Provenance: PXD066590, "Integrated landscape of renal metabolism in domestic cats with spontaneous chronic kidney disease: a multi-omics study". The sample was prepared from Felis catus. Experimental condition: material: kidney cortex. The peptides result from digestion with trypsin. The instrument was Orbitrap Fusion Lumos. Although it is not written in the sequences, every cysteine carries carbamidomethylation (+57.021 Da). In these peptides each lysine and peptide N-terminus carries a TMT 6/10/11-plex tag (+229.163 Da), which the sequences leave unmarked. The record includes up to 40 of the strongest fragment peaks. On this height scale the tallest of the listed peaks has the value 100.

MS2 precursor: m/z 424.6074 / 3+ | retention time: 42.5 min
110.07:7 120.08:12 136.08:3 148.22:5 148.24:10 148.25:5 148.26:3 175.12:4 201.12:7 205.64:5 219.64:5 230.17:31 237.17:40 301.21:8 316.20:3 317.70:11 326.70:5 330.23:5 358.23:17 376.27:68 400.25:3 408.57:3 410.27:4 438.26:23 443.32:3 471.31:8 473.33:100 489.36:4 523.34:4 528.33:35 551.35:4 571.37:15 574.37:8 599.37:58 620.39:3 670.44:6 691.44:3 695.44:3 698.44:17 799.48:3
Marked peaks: 376.27 y1+ +K, 473.33 y2+ +P, 237.17 y2++, 574.37 y3+ +T, 358.23 b1+ +Q, 471.31 b2+ +L, 528.33 b3+ +G, 599.37 b4+ +A, 698.44 b5+ +V, 799.48 b6+ +T, 330.23 a1+, 443.32 a2+, 571.37 a4+, 670.44 a5+, 201.12 int. VT, 230.17 cleaved tag
Matches:
1. QLGAVTPK	0.99
Calculated monoisotopic mass: 1270.8015 Da | Share of listed intensity explained: 75% | Bonds covered: 7 of 7 | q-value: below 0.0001 | From protein: SEC14 like lipid binding 2 (SEC14L2, A0ABI7YFI6) | Organism: Felis catus | Precursor neutral mass: 1270.800 Da | Stretches of unproven order: none